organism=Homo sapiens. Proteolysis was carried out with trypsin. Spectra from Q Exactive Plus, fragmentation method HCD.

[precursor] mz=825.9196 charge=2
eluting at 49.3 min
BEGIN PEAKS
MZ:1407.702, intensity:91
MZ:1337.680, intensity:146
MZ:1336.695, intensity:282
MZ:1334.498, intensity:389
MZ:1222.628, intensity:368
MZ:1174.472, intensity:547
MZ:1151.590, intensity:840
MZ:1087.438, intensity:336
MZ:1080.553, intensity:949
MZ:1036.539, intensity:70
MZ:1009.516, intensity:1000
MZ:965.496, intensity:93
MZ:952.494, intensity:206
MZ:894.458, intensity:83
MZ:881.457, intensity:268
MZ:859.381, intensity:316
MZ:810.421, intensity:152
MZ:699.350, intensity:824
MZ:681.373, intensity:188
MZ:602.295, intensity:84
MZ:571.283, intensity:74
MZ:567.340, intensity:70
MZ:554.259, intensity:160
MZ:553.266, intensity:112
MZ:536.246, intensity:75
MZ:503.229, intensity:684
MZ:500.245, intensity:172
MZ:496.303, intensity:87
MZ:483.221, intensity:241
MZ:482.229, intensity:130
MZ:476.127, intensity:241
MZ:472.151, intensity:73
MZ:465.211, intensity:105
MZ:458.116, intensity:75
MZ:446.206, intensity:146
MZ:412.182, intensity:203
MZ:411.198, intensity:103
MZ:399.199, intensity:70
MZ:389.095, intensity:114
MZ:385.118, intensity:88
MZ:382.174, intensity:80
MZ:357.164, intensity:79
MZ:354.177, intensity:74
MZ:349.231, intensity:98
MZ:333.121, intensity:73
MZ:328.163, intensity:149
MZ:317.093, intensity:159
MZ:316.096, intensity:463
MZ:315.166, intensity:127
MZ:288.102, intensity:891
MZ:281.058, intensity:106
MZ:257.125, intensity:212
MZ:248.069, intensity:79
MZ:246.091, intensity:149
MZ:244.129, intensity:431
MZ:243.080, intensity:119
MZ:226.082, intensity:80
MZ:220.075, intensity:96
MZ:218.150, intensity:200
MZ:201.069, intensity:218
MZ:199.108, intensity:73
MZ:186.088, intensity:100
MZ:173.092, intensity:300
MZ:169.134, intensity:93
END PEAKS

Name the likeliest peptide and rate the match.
{"TAAANAAAGAAENAFR[+6.0201]AP": "secure, 99%"}

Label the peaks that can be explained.
1009.516 y10+
1080.553 y11+
1151.590 y12+
244.129 b3+
1222.628 y13+
173.092 b2+
881.457 y8+
483.221 b6-NH3+
257.125 int AAN
952.494 y9+
412.182 b5-NH3+
681.373 y6+
500.245 b6+
554.259 b7-NH3+
810.421 y7+
328.163 int AAAN
315.166 b4+
411.198 b5-H2O+
186.088 int AN
349.231 y3+
1407.702 y15+
571.283 b7+
567.340 y5+

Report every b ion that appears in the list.
b2, b3, b4, b6 and b7.

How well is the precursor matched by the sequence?
Calc. m/z 825.9181, error +1.8 ppm.

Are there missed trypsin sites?
Zero missed sites.